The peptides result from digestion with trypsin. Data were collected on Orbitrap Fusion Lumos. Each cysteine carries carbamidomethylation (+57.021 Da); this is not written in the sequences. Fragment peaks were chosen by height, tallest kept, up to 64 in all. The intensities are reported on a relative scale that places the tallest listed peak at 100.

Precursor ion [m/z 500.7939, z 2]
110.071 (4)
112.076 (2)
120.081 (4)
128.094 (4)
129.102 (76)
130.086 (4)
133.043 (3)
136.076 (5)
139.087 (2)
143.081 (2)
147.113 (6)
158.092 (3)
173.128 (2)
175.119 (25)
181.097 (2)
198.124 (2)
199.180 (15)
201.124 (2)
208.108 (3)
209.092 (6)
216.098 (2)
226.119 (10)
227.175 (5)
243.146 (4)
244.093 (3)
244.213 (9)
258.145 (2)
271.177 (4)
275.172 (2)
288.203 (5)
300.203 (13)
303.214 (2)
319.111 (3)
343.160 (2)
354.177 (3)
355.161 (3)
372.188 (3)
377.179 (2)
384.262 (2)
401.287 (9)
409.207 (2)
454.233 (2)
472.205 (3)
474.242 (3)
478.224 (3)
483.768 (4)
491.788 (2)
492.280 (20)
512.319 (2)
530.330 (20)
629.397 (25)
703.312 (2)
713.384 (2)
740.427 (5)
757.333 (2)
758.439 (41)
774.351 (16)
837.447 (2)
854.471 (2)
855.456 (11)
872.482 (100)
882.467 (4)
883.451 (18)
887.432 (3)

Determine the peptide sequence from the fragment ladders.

Given a precursor m/z of 500.7939 and a charge of 2+, the neutral mass equals 999.573 Da.

y ladder from the C-terminus, baseline water + proton = 19.018:
y1 175.119: +156.101 = R
y2 288.203: +113.084 = L/I
y3 401.287: +113.084 = L/I
y4 530.330: +129.043 = E
y5 629.397: +99.067 = V
y6 758.439: +129.042 = E
y7 872.482: +114.043 = N
From the last y ion to the intact peptide (MH+): 128.10 = K

b series read N-terminus first; origin at a proton (1.007):
b2 243.146: +242.139 = a gap consistent with E + L/I, or K + N
b3 372.188: +129.042 = E
b ion 713.384: +341.196 = an unassigned stretch
From the last b ion up to MH+ less water: 269.19 = a gap consistent with L/I + R

The matched peptide is KNEVELIR, calculated mass 999.571 Da. Caveat: nothing in these steps tells L from I.

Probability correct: 0.99
Labelled peaks:
158.092: y(1)-NH3
175.119: y(1)
199.180: int(LI-CO)
216.098: int(NE-CO)
226.119: b(2)-NH3
227.175: int(LI)
243.146: b(2)
244.093: int(NE)
271.177: y(2)-NH3
288.203: y(2)
343.160: int(NEV)
354.177: b(3)-H2O
355.161: b(3)-NH3
372.188: b(3)
384.262: y(3)-NH3
401.287: y(3)
454.233: b(4)-NH3
472.205: int(NEVE)
491.788: precursor-H2O(2+)
492.280: precursor-NH3(2+)
512.319: y(4)-H2O
530.330: y(4)
629.397: y(5)
713.384: b(6)
740.427: y(6)-H2O
758.439: y(6)
854.471: y(7)-H2O
855.456: y(7)-NH3
872.482: y(7)